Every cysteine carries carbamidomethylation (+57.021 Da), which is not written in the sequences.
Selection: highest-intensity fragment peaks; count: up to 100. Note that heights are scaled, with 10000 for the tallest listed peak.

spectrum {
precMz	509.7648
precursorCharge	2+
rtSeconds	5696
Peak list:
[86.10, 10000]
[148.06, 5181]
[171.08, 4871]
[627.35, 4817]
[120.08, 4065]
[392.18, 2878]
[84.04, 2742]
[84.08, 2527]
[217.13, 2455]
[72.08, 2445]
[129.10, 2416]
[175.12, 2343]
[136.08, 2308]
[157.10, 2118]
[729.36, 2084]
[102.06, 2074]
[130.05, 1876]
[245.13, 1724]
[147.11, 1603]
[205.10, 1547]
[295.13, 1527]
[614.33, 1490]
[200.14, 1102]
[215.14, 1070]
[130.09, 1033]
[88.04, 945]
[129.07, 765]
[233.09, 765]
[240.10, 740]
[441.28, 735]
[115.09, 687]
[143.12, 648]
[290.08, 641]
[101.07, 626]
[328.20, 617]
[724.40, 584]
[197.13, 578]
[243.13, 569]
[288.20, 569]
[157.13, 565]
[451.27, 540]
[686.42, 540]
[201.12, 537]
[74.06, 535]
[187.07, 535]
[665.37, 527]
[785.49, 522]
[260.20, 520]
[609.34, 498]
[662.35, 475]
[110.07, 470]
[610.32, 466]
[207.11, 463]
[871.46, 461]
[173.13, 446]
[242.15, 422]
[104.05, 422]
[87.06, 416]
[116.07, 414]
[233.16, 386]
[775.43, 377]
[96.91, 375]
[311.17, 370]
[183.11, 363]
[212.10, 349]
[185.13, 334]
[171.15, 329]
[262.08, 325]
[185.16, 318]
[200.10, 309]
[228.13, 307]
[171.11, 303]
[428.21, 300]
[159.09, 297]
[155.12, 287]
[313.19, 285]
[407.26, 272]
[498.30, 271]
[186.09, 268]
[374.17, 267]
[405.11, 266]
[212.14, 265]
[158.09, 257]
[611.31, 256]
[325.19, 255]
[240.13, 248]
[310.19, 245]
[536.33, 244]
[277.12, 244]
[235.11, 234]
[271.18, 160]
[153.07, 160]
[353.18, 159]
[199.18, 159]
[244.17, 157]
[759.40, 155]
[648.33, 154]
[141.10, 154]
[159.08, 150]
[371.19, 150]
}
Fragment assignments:
- y1 +E, 148.06
- y2 +F, 295.13
- y3 +P, 392.18
- b2 +KA, 200.14
- b3 +Q, 328.20
- b4 +L, 441.28
- b5 +G, 498.30
- b6 +E, 627.35
- b7 +P, 724.40
- b8 +F, 871.46
- y1-H2O, 130.05
- y2-H2O, 277.12
- y3-H2O, 374.17
- b2-NH3, 183.11
- b3-H2O, 310.19
- b3-NH3, 311.17
- b4-H2O++, 212.14
- b6-H2O, 609.34
- b6-NH3, 610.32
- int. AQL, 313.19
- int. QLGE, 428.21
- imm. E-H2O, 84.04
- imm. K-NH3, 84.08
- imm. L/I, 86.10
- imm. Q, 101.07
- imm. E, 102.06
- imm. F, 120.08
Proposed sequence: KAQLGEPFE
Conf.: very strong
Modifications: none
Elemental formula: C46H71N11O15
Cleavages seen: 7 of 8
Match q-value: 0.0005
Order taken from the database: K1-A2

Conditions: The sample was prepared from Phormidium sp. OSCR. Recorded for this sample: material: cell pellet; treatment: 13C-bicarbonate (2% 13C); setting: stirred photobioreactor, 16:8 h light:dark. Proteins were cut into peptides with trypsin. Instrument used: Q Exactive. Fragmentation used: HCD.